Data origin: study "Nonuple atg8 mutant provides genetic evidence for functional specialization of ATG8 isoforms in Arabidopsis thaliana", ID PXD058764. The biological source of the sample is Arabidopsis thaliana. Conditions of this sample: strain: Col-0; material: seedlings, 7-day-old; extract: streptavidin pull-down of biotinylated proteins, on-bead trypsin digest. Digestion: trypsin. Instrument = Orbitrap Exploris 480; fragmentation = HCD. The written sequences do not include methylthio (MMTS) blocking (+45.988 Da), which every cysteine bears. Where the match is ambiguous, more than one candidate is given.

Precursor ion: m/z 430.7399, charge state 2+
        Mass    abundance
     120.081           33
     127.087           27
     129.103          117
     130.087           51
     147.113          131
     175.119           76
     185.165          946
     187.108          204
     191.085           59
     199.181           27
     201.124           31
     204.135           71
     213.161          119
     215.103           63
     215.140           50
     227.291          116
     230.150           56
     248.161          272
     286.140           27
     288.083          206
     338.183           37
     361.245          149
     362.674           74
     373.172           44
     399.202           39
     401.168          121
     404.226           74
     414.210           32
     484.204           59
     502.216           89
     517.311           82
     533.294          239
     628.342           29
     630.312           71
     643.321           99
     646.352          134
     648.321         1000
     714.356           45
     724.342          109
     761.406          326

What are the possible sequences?
VIDGDLTK
Chance of being right: 99%

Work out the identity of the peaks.
129.103 y1-H2O
130.087 y1-NH3
147.113 y1
185.165 a2
213.161 b2
215.140 internal-LT
230.150 y2-H2O
248.161 y2
286.140 internal-IDG
288.083 internal-DGD
361.245 y3
401.168 internal-IDGD
533.294 y5
630.312 y6-H2O
648.321 y6
761.406 y7

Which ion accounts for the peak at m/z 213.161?
The peak at m/z 213.161 is the ion b2, which here means the first 2 residues (VI), charge 1+.

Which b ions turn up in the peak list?
b2.